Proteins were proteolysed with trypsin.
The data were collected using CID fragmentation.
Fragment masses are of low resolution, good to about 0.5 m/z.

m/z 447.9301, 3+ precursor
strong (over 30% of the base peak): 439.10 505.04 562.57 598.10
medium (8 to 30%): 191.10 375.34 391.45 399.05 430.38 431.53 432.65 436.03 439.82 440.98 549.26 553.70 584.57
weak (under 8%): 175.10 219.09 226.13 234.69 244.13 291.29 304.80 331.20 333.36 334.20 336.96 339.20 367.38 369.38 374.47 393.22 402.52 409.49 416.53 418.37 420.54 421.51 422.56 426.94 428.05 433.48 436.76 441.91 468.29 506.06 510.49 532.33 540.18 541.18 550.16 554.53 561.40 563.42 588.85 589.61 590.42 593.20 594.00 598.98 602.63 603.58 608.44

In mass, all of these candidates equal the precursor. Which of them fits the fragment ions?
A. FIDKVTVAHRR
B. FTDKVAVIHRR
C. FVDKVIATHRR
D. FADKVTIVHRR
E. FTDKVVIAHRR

D

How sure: very high, 99%
Peak identities: 175.10 y1 | 191.10 a2 | 219.09 b2 | 331.20 y2 | 334.20 b3 | 375.34 y9^3 | 391.45 y6^2 | 399.05 y10^3 | 440.98 y7^2 | 468.29 y3 | 505.04 y8^2 | 549.26 y4-H2O | 550.16 y4-H2O isotope | 561.40 b5 | 562.57 y9^2 | 584.57 b10^2 | 598.10 y10^2